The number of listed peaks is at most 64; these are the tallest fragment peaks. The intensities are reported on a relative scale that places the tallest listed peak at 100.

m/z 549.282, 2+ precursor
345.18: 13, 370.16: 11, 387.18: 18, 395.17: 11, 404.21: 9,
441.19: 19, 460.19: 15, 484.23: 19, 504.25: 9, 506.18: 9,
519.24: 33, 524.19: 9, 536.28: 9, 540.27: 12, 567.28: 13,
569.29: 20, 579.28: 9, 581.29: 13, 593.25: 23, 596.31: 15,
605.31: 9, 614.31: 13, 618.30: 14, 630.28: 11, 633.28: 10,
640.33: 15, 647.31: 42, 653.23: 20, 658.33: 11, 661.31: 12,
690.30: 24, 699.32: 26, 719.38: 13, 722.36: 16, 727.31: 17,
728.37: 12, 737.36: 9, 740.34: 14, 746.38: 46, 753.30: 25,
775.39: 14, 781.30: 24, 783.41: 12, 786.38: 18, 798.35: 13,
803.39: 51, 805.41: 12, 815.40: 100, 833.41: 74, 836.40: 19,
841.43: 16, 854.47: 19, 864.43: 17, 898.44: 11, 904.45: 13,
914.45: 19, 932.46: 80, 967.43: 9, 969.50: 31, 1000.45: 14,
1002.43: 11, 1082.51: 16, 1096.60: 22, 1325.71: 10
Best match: KQFDQVSVF
Match probability: 99%
Molecular formula: C51H76N12O15
Intensity explained: 39%
Cleavages seen: 8 of 8
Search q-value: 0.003
Organism: Homo sapiens
Neutral mass: 1096.549 Da
What each peak is:
mz,ion
404.21,b3
519.24,b4
540.27,parent-H2O²⁺
630.28,b5-NH3
647.31,b5
728.37,b6-H2O
746.38,b6
805.41,a7
815.40,b7-H2O
833.41,b7
841.43,y7
914.45,b8-H2O
932.46,b8
969.50,y8

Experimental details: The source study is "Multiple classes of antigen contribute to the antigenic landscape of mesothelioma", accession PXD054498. Sample: Homo sapiens. The study maps the HLA class I immunopeptidome of mesothelioma to find candidate vaccine antigens such as cancer-testis antigens, endogenous retrovirus peptides and modified peptides. This deposit holds four pleural effusion cell samples, one per patient with epithelioid mesothelioma, each analysed once; there is no control group. Sample conditions: material: pleural effusion cells; clinical group: epithelioid malignant pleural mesothelioma; extract: HLA class I peptides (W6/32 immunoprecipitation). No protease digestion was performed before the peptides were measured. Mass spectrometer: Bruker Daltonics timsTOF series.